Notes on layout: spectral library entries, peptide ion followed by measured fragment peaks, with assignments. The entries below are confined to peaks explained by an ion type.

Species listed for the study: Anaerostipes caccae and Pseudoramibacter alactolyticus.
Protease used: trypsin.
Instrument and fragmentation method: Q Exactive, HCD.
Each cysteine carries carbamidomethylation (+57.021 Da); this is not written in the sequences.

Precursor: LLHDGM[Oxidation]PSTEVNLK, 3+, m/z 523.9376
110.07 [35] (imm. H)
129.10 [35] (y1-H2O)
130.09 [19] (y1-NH3)
147.11 [31] (y1)
157.10 [45] (int PS-CO)
185.09 [17] (int PS)
199.18 [37] (a2)
200.14 [16] (int NL-CO)
203.10 [13] (int TE-CO)
214.12 [10] (int VN)
227.18 [15] (b2)
228.13 [10] (int NL)
231.10 [16] (int TE)
251.15 [9] (int LH)
253.09 [21] (int HD)
260.20 [16] (y2)
310.11 [13] (int HDG)
342.16 [15] (b6++)
357.21 [8] (y3-NH3)
364.23 [9] (b3)
374.24 [29] (y3)
423.20 [10] (int LHDG)
425.20 [9] (b8-H2O++)
457.15 [31] (int HDGM[Oxidation])
473.31 [35] (y4)
479.26 [8] (b4)
536.28 [46] (b5)
602.35 [33] (y5)
619.32 [26] (b6-CH4SO)
683.32 [100] (b6)
703.40 [83] (y6)
772.42 [9] (y7-H2O)
887.48 [34] (y8)
How sure: 0.99

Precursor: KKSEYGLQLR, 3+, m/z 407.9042
86.10 [100] (imm. L/I)
101.07 [6] (imm. Q)
102.06 [4] (imm. E)
129.10 [29] (b2++)
136.08 [20] (imm. Y)
143.12 [12] (int GL-CO)
158.09 [5] (y1-NH3)
171.11 [8] (int GL)
175.12 [14] (y1)
217.08 [2] (int SE)
242.15 [3] (int LQ)
288.20 [8] (y2)
399.23 [9] (y3-NH3)
416.26 [24] (y3)
529.35 [6] (y4)
569.34 [2] (y5-NH3)
586.37 [14] (y5)
749.43 [3] (y6)
How sure: 0.99